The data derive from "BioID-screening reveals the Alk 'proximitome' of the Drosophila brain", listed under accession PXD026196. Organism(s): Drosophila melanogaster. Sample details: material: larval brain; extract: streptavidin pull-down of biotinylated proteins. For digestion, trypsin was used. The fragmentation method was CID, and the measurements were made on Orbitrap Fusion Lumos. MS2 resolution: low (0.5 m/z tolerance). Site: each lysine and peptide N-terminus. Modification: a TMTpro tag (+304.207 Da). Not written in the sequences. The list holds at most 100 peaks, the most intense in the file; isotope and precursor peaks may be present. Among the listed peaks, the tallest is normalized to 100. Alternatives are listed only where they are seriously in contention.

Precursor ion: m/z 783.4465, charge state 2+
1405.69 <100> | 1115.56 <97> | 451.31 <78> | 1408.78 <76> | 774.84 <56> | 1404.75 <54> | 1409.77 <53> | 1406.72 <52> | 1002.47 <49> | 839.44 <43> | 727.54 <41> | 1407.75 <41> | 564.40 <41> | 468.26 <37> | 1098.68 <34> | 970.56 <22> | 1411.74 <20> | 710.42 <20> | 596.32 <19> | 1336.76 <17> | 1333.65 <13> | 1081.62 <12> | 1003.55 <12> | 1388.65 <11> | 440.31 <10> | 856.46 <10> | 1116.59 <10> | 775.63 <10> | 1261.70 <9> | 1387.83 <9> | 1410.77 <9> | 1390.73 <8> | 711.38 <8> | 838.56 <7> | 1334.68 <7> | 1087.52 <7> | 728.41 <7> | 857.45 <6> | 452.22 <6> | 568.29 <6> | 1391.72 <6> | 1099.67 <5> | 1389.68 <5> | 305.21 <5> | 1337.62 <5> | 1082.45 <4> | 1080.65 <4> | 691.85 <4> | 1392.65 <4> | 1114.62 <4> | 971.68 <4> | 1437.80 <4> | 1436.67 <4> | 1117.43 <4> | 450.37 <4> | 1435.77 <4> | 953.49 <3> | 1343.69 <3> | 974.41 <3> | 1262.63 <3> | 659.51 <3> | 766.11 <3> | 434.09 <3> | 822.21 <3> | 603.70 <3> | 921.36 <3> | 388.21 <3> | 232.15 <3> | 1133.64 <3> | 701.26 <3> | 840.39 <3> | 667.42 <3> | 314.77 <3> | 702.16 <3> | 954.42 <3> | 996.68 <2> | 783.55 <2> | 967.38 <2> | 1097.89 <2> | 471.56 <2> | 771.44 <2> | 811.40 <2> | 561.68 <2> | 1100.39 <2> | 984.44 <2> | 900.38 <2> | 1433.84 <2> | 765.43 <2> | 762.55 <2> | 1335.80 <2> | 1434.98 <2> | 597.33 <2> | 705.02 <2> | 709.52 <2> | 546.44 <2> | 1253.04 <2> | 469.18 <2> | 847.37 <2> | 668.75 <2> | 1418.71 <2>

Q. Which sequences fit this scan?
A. YQNEYIK [99%]

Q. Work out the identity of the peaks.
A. 451.31 -> y1; 564.40 -> y2; 727.54 -> y3; 856.46 -> y4; 970.56 -> y5; 1098.68 -> y6; 468.26 -> b1; 596.32 -> b2; 710.42 -> b3; 839.44 -> b4; 1002.47 -> b5; 1115.56 -> b6; 546.44 -> y2-H2O; 709.52 -> y3-H2O; 838.56 -> y4-H2O; 953.49 -> y5-NH3; 1080.65 -> y6-H2O; 1081.62 -> y6-NH3; 984.44 -> b5-H2O; 440.31 -> a1; 568.29 -> a2; 811.40 -> a4; 774.84 -> precursor-H2O++; 452.22 -> y1 13C; 469.18 -> b1 13C; 597.33 -> b2 13C; 711.38 -> b3 13C; 728.41 -> y3 13C; 840.39 -> b4 13C; 857.45 -> y4 13C; 954.42 -> y5-NH3 13C; 971.68 -> y5 13C; 1003.55 -> b5 13C; 1082.45 -> y6-NH3 13C; 1099.67 -> y6 13C; 1116.59 -> b6 13C

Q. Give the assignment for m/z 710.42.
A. The peak at m/z 710.42 is assigned to b3, which represents the first 3 residues (YQN), charge 1+.

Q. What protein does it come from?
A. Large ribosomal subunit protein uL30 (RpL7, P32100), residues 60 to 66.

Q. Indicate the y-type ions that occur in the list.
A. y1, y2, y3, y4, y5 and y6.